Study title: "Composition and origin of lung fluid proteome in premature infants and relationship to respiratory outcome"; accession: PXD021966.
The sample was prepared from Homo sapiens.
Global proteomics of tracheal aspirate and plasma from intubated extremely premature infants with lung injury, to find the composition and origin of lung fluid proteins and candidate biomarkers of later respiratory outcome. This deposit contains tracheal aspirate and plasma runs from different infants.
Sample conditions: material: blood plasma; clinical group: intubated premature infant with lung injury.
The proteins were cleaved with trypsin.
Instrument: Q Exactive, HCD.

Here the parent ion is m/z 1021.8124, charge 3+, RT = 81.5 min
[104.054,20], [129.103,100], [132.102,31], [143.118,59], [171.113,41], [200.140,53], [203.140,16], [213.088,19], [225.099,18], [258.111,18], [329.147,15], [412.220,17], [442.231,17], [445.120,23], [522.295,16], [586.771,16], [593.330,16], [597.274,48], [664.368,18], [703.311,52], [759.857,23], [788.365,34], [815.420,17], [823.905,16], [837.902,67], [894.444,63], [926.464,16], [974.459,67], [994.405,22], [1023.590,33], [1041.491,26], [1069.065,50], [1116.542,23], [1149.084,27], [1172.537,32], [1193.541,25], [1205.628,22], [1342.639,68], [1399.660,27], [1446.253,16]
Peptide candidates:
* KAPDAGGC[+57.0215]LHADPDLGVLC[+57.0215]PTGC[+57.0215]QLQEAL, probable
PTMs: carbamidomethylation on C8, carbamidomethylation on C19 and carbamidomethylation on C23 | Chemical formula: C128H207N37O44S3 | Calculated mass: 3062.4260 Da | Error: -3.5 ppm | Backbone bonds with an ion: 11 of 28 | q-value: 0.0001 | Species: Homo sapiens | Observed mass: 3062.415 Da | Specificity: one end was not made by the enzyme | Order not shown by the fragments: K1-A2, P3-D4, A5-D12, P13-D14, P20-E27
Marked peaks:
- 132.102: y1
- 203.140: y2
- 1116.542: y10
- 200.140: b2
- 412.220: b4
- 1193.541: b12
- 597.274: b12++
- 703.311: b14++
- 759.857: b15++
- 788.365: b16++
- 837.902: b17++
- 894.444: b18++
- 974.459: b19++
- 442.231: y4-H2O
- 143.118: LG-CO internal
- 171.113: LG internal
- 213.088: PD internal
- 258.111: QE internal
- 329.147: QEA internal